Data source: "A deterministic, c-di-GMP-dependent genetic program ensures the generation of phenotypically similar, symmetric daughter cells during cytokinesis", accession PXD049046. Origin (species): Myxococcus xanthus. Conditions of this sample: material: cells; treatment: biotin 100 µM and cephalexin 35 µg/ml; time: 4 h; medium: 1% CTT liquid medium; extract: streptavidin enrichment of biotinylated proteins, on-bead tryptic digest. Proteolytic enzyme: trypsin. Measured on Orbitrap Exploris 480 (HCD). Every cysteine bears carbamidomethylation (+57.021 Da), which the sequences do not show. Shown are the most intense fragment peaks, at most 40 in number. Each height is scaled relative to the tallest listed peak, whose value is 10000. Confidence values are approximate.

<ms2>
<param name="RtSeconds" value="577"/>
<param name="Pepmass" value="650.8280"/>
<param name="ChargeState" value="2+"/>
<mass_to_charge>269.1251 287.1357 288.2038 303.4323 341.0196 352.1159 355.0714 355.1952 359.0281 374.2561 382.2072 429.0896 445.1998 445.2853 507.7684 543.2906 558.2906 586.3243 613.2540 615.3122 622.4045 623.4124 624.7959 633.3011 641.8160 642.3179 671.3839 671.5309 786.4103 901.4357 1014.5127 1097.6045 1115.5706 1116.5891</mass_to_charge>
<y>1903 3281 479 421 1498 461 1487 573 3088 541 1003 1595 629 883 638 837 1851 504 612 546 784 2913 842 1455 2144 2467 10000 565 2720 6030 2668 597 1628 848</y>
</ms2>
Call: ANTLDDPEAARK (confident, 99%)
Chemical formula: C53H89N17O21 | Mass error: -0.3 ppm | Matched intensity: 67% | Bonds covered: 8 of 11 | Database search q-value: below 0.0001 | Measured neutral mass: 1299.641 Da | Order not fixed by the main ion series: P7-E8, A10-K12
Annotated peaks:
* 269.1251 = b3-H2O+
* 287.1357 = b3+
* 374.2561 = y3+
* 382.2072 = b4-H2O+
* 445.2853 = y4+
* 507.7684 = y9++
* 558.2906 = y10++
* 613.2540 = b6-NH3+
* 615.3122 = y11++
* 641.8160 = precursor-H2O++
* 642.3179 = precursor-NH3++
* 671.3839 = y6+
* 786.4103 = y7+
* 901.4357 = y8+
* 1014.5127 = y9+
* 1115.5706 = y10+